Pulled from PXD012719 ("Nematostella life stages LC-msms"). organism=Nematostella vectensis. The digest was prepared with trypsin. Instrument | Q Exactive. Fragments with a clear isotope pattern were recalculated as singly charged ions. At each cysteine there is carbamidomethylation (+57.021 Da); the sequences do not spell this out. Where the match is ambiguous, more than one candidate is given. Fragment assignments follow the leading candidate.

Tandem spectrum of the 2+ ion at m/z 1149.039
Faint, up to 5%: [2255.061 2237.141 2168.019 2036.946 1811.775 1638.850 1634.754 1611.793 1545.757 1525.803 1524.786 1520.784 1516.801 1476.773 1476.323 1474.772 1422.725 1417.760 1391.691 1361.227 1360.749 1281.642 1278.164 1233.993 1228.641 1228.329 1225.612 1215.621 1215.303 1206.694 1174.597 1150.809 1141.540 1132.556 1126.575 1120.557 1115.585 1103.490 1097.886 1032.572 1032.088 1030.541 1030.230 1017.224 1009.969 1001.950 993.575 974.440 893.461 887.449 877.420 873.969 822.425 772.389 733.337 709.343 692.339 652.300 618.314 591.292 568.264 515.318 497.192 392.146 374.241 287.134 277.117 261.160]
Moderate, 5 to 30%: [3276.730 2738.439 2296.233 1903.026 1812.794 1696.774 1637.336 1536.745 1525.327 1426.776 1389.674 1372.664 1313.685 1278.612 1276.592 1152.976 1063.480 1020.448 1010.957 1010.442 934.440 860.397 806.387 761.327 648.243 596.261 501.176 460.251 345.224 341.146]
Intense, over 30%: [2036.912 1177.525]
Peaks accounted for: 345.224: y3+; 460.251: y4+; 591.292: y5+; 692.339: y6+; 806.387: y7+; 877.420: y8+; 934.440: y9+; 1063.480: y10+; 1177.525: y11+; 1276.592: y12+; 1389.674: y13+; 1536.745: y14+; 1696.774: y15+; 2036.912: y18+; 261.160: b2+; 761.327: b6+; 1120.557: b9+; 860.397: y8-NH3+; 1010.442: y18-NH3++; 733.337: a6+; 287.134: int ANT; 341.146: int PQD; 501.176: int PQDC; 648.243: int PQDCF
Best hit: FLPQDCFIVNEGANTMDIGR (99%)
Chemical formula: C99H153N27O32S2
Calculated mass: 2296.0616 Da
Matched intensity: 53%
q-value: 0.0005
Protein's organism: Nematostella vectensis
Stretches of unproven order: F1-L2, P3-D5, I18-R20